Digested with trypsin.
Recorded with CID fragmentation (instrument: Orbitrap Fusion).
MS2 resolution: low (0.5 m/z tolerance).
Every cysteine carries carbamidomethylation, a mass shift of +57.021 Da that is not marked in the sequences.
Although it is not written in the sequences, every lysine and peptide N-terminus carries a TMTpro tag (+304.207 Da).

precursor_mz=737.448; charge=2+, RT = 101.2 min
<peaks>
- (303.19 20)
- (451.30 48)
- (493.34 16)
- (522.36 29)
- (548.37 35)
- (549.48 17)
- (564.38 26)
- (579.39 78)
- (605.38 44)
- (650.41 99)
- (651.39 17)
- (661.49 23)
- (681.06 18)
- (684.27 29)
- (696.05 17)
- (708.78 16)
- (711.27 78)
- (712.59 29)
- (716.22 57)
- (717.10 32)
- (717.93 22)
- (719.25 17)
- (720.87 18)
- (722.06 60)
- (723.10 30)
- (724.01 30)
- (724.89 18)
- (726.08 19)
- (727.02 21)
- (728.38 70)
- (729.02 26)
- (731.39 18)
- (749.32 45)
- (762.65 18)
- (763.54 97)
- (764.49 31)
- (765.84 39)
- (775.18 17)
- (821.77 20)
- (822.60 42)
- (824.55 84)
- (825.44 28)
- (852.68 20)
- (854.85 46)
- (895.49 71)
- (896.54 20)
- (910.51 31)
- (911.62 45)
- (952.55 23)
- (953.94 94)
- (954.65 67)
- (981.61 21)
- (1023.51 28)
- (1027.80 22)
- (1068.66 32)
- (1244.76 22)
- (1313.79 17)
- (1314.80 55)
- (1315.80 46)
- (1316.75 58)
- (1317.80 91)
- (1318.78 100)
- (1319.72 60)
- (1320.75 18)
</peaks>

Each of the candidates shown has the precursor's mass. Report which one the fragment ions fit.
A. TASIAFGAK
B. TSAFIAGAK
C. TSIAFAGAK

Select B (TSAFIAGAK).

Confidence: 99%
Assignments: 650.41 -> y_4; 763.54 -> y_5; 824.55 -> b_5; 711.27 -> b_4; 579.39 -> y_3; 895.49 -> b_6; 728.38 -> p-H2O^2; 451.30 -> y_1; 1068.66 -> y_8; 910.51 -> y_6; 764.49 -> y_5 M+1; 522.36 -> y_2; 1023.51 -> b_8; 825.44 -> b_5 M+1; 564.38 -> b_3; 952.55 -> b_7; 981.61 -> y_7; 896.54 -> b_6 M+1; 651.39 -> y_4 M+1; 493.34 -> b_2